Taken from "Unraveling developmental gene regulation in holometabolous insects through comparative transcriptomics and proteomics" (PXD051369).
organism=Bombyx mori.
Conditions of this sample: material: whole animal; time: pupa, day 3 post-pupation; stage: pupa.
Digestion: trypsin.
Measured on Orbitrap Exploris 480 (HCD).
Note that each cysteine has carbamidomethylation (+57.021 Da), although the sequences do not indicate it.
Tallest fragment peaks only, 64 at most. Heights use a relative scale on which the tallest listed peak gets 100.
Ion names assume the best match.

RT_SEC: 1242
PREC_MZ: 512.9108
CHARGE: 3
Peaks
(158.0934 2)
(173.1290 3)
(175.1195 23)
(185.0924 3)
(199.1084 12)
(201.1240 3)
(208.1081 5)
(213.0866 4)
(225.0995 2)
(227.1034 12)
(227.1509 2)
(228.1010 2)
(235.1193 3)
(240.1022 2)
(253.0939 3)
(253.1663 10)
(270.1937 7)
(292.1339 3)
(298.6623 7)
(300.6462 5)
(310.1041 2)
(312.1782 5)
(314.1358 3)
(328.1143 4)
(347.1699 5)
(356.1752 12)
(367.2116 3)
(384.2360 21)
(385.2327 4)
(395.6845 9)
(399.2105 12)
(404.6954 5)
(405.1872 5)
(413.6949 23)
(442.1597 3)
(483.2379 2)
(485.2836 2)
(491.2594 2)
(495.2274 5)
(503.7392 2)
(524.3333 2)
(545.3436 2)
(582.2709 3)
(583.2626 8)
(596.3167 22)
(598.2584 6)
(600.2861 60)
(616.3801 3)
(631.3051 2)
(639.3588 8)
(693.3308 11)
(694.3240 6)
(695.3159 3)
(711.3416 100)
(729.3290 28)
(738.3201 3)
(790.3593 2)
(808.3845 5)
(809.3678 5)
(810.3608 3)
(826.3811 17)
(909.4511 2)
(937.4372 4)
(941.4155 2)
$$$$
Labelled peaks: 158.0934 is y1-NH3, 175.1195 is y1, 185.0924 is int PD-CO, 199.1084 is int PE-CO, 213.0866 is int PD, 225.0995 is int SH, 227.1034 is int PE, 253.1663 is b2-NH3, 270.1937 is b2, 292.1339 is y5-NH3(2+), 298.6623 is b5(2+), 300.6462 is y5(2+), 312.1782 is y2, 314.1358 is int PES, 328.1143 is int PDD, 347.1699 is b6-H2O(2+), 356.1752 is b6(2+), 367.2116 is b3-NH3, 384.2360 is b3, 399.2105 is y3, 413.6949 is y7(2+), 442.1597 is int NPDD, 503.7392 is b9-H2O(2+), 582.2709 is y5-H2O, 583.2626 is y5-NH3, 596.3167 is b5, 600.2861 is y5, 693.3308 is b6-H2O, 711.3416 is b6, 729.3290 is y6, 826.3811 is y7, 937.4372 is b8, 941.4155 is y8
Top hit: LRNPDDPESNSHR
Chance of being right: 99%
Molecular formula: C61H97N23O24
Calculated mass: 1535.7077 Da
Precursor error: +1.9 ppm
Explained intensity: 79%
Cleavages seen: 9 of 12
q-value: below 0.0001
Protein match: SMB domain-containing protein (A0A8R1WLT0)
Protein positions: 170-182
Species: Bombyx mori
Neutral mass: 1535.711 Da